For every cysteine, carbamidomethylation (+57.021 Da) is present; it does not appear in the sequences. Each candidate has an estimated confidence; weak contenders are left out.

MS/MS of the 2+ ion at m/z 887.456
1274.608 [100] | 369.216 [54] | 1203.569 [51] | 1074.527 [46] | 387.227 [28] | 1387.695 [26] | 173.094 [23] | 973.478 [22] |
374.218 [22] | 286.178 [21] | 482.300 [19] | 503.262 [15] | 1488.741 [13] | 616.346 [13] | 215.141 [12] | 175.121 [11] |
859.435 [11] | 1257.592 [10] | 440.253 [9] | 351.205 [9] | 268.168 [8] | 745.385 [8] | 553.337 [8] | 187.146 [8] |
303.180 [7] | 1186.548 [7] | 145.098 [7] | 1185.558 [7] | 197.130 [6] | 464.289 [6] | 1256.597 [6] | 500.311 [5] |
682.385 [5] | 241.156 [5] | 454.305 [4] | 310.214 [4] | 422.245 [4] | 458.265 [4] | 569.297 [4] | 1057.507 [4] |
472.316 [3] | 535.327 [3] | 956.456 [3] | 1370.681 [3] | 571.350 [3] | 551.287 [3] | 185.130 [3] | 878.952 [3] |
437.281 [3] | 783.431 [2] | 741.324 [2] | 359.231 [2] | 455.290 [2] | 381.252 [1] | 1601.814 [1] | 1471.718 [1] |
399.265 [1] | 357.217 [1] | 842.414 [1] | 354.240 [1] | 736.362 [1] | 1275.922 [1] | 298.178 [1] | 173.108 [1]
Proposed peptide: TALTIAETNNELEAQR, probability 99%
PTMs: none
Molecular formula: C73H124N22O29
Theoretical neutral mass: 1772.8905 Da
Share of listed intensity explained: 89%
Measured neutral mass: 1772.897 Da
Order not fixed by the main ion series: T1-A2
Matched peaks: {"y1": 175.121, "y2": 303.180, "y3": 374.218, "y4": 503.262, "y5": 616.346, "y6": 745.385, "y7": 859.435, "y8": 973.478, "y9": 1074.527, "y10": 1203.569, "y11": 1274.608, "y12": 1387.695, "y13": 1488.741, "y14": 1601.814, "b2": 173.094, "b3": 286.178, "b4": 387.227, "b5": 500.311, "b6": 571.350, "y7-NH3": 842.414, "y8-NH3": 956.456, "y9-NH3": 1057.507, "y10-H2O": 1185.558, "y10-NH3": 1186.548, "y11-H2O": 1256.597, "y11-NH3": 1257.592, "y13-NH3++": 736.362, "b3-H2O": 268.168, "b4-H2O": 369.216, "b5-H2O": 482.300, "b6-H2O": 553.337, "b7-H2O": 682.385, "b8-H2O": 783.431, "a2": 145.098, "a4": 359.231, "a5": 472.316, "precursor-NH3++": 878.952, "internal AL": 185.130, "internal LT-CO": 187.146, "internal LT-H2O": 197.130, "internal LT": 215.141, "internal ALTI": 399.265}

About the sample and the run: Sample from Homo sapiens. Frag. method: HCD.